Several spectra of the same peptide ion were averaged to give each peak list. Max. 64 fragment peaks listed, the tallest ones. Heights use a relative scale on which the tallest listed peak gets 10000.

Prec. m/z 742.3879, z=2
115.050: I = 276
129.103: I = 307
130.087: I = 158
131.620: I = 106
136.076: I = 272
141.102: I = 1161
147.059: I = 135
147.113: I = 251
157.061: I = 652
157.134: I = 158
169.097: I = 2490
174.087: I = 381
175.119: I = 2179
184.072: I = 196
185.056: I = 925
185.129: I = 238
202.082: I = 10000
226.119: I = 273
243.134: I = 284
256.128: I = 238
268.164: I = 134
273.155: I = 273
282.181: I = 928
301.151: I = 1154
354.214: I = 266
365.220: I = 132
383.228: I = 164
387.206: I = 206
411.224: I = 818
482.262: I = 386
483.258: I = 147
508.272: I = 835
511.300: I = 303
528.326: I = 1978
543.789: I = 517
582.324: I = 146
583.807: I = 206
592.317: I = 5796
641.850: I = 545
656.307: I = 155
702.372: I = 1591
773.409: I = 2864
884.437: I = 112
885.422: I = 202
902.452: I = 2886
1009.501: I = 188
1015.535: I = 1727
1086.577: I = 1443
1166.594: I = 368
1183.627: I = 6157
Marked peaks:
175.119 → y1 +R
702.372 → y5
773.409 → y6 +A
387.206 → y6²⁺
902.452 → y7 +E
1015.535 → y8 +L
508.272 → y8²⁺
1086.577 → y9 +A
543.789 → y9²⁺
1183.627 → y10 +P
592.317 → y10²⁺
641.850 → y11²⁺ +V
202.082 → b2 +SN
301.151 → b3 +V
582.324 → b6 +PAL
885.422 → b9 +EAC
884.437 → y7-H2O
1166.594 → y10-NH3
583.807 → y10-NH3²⁺
184.072 → b2-H2O
185.056 → b2-NH3
174.087 → a2
273.155 → a3
141.102 → int PA-CO
157.134 → int AL-CO
169.097 → int PA
185.129 → int AL
226.119 → int PQ
243.134 → int LE
268.164 → int VPA
282.181 → int PAL
411.224 → int PALE
482.262 → int PALEA
483.258 → int PALEA iso1
Leading candidate: SNVPALEACPQK(pam)R
Reliability: firm
Formula: C62H106N20O20S
Theoretical neutral mass: 1482.7613 Da
Explained intensity: 90%
Organism: Escherichia coli
Order taken from the database: S1-N2, P10-K12

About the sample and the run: The sample was prepared from Escherichia coli. How were the ions fragmented? By HCD.